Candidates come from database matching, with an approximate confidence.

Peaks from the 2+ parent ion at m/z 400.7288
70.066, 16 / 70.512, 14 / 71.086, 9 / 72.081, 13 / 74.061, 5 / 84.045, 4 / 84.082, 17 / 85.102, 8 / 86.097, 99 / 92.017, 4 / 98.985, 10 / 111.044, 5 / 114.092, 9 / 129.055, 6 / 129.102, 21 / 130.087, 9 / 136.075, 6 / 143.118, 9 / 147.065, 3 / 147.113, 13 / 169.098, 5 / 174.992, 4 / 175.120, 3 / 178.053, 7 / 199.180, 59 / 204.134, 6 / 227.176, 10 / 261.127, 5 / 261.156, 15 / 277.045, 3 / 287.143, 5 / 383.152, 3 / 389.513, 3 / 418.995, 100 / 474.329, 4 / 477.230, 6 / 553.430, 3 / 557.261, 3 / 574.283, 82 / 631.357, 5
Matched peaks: 86.097 immonium L/I, 574.283 y5, 199.180 a2, 129.102 y1-H2O, 84.082 immonium K-NH3, 70.066 immonium P, 261.156 y2, 147.113 y1, 227.176 b2, 130.087 y1-NH3, 477.230 y4, 84.045 immonium E-H2O, 557.261 y5-NH3
Putative peptide: IIPSENK
Match probability: 90%
Close rivals: n/a
Modifications: none
Elemental formula: C35H61N9O12
Calculated monoisotopic mass: 799.4440 Da
Precursor error: -1.1 ppm
Matched intensity: 58%
Cleavages seen: 4 of 6
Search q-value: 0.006
Measured neutral mass: 799.443 Da
Residues the ladder does not order: S4-E5

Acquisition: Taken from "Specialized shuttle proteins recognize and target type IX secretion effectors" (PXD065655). The biological source of the sample is Flavobacterium johnsoniae. Experimental condition: strain: CJ1827 (streptomycin-resistant derivative of ATCC 17061); material: cell lysate; medium: Casitone Yeast Extract (CYE); extract: anti-GFP co-immunoprecipitation after DSSO cross-linking. Protease: trypsin. Acquisition was done on Q Exactive Plus. Multiply charged fragments may be listed at their singly charged m/z, since the data were charge-deconvoluted.